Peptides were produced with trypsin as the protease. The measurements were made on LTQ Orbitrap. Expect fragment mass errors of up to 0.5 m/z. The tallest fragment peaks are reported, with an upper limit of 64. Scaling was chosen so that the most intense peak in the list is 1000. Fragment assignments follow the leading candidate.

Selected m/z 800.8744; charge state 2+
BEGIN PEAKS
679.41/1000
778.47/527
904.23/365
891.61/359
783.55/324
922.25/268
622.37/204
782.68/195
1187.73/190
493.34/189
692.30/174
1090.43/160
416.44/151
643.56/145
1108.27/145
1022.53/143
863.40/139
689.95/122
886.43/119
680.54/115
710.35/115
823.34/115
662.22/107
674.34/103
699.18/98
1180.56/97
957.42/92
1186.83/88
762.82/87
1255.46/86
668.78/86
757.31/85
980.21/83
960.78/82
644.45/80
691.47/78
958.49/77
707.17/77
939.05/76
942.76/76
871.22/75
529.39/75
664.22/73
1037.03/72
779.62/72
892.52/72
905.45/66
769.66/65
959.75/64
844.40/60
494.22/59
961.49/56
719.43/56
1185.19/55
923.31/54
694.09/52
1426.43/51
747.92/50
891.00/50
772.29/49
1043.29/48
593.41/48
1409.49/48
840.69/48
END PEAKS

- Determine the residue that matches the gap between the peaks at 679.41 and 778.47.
  The gap amounts to 99.06; the matching residue is valine (V) at residue mass 99.07.

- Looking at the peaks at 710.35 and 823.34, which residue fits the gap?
  With a residue mass of 113.08, leucine or isoleucine (L/I) matches the gap of 112.99.

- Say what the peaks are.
  493.34 y4, 622.37 y5 +E, 679.41 y6 +G, 778.47 y7 +V, 891.61 y8 +I, 1022.53 y9 +M, 1180.56 y11 +GT, 699.18 y13^2 +TD, 710.35 b7, 823.34 b8 +I, 689.95 y13-H2O^2, 692.30 b7-H2O, 961.49 b10-H2O, 494.22 y4 isotope, 680.54 y6 isotope, 779.62 y7 isotope, 892.52 y8 isotope

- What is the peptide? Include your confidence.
  GFTDGTMIVGEFNGR
Confidence in the match: 0.99
Other possibilities: none found